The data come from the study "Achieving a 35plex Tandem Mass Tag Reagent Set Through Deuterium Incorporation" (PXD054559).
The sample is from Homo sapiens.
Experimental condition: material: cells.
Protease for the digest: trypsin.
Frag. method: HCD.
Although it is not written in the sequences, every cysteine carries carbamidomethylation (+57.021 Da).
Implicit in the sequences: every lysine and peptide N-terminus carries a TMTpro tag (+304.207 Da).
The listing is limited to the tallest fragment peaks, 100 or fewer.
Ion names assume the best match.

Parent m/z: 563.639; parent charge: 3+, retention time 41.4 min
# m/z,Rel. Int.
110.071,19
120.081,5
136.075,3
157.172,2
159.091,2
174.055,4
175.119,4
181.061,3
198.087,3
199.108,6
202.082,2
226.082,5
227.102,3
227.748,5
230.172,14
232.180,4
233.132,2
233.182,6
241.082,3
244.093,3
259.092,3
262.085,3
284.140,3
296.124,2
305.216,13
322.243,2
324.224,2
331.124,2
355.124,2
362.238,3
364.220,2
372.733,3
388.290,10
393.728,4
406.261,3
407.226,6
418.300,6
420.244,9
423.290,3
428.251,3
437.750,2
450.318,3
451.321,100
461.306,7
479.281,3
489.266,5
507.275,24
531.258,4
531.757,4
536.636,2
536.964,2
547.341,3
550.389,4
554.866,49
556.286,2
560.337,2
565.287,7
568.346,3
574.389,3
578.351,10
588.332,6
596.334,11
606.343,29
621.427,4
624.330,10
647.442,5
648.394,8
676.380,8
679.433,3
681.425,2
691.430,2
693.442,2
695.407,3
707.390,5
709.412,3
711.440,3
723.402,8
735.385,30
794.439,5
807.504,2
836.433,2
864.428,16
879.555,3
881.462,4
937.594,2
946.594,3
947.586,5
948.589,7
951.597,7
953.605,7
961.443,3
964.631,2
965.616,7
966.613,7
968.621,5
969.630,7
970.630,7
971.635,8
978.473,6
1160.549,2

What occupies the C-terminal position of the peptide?
Lysine (K)

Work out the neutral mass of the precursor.
Neutral mass: 1687.895 Da; formula: (m/z − 1.00728) × 3.

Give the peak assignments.
y1 +K (451.321) | y3 +M[Oxidation]L (711.440) | b1 +D (420.244) | b2 +S (507.275) | b3 +V (606.343) | b4 +E (735.385) | b5 +E (864.428) | b6 +N (978.473) | y3-CH4SO (647.442) | b2-H2O (489.266) | b3-H2O (588.332) | b6-NH3 (961.443) | a2 (479.281) | a3 (578.351) | a4 (707.390) | a5 (836.433) | tag ion (305.216)

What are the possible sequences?
DSVEENM[Oxidation]LK 99%

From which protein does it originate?
Helicase-like transcription factor (HLTF, Q14527), residues 964 to 972.

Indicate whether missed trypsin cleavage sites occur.
It has none.

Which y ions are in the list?
y1 and y3.

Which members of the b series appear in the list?
b1, b2, b3, b4, b5 and b6.